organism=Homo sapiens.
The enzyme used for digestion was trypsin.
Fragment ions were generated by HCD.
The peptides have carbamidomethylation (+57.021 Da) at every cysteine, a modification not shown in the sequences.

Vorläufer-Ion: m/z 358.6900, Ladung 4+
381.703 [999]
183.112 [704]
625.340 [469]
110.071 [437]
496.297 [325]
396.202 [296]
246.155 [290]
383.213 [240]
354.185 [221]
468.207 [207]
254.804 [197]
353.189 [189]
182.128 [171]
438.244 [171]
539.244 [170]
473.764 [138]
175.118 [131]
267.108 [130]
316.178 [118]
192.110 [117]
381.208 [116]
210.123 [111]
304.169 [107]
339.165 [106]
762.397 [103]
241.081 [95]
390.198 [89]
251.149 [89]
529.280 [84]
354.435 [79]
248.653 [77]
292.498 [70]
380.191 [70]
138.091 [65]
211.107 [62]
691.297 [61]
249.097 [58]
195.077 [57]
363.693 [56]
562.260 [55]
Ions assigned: y1 +R 175.118, y2 +A 246.155, y3 +H 383.213, y3^2 192.110, y4 +L 496.297, y4^2 248.653, y5 +Q[Deamidated] 625.340, y6 +H 762.397, y6^2 381.703, y6^3 254.804, y7^2 +L 438.244, y7^3 292.498, y8^2 +A 473.764, y8^3 316.178, b10^3 396.202, y9-18^2 529.280, b2-18 210.123, b2-17 211.107, b3-18 339.165, b4-18 468.207, b5-18 539.244, parent-18^4 354.185, parent-17^4 354.435, int LH 251.149, int HQ[Deamidated] 267.108, int LHQ[Deamidated] 380.191, imm. H 110.071
Proposed peptide: QVEEALHQ[Deamidated]LHAR - highly likely, 90%
Formula: C61H98N20O20; Calculated monoisotopic mass: 1430.7266 Da; Precursor error: +3.0 ppm; Explained intensity: 75%; Backbone bonds with an ion: 8 of 11; Species: Homo sapiens; Observed mass: 1430.731 Da